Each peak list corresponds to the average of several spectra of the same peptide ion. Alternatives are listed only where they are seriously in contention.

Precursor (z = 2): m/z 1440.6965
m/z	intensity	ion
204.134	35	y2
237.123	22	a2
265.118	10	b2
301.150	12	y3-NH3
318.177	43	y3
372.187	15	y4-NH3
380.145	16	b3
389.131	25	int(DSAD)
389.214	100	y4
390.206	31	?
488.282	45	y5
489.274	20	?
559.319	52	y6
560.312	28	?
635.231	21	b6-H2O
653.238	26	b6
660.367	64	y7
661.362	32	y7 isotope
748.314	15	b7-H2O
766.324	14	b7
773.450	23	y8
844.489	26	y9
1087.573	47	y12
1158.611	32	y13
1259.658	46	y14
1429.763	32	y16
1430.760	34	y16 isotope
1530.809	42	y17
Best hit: TYDSADLN[+0.9840]GGNLQTGLTAGGEALTAVANGK
Estimated confidence: medium, 75%
Runners-up: TYDSADLNGGN[+0.9840]LQTGLTAGGEALTAVANGK (very low, 25%)
Too few site-determining ions to place the modification firmly.
Protein: Flagellin (fliC, P04949)
Protein positions: 377-406

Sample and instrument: The specimen is from Escherichia coli. Fragmentation by HCD.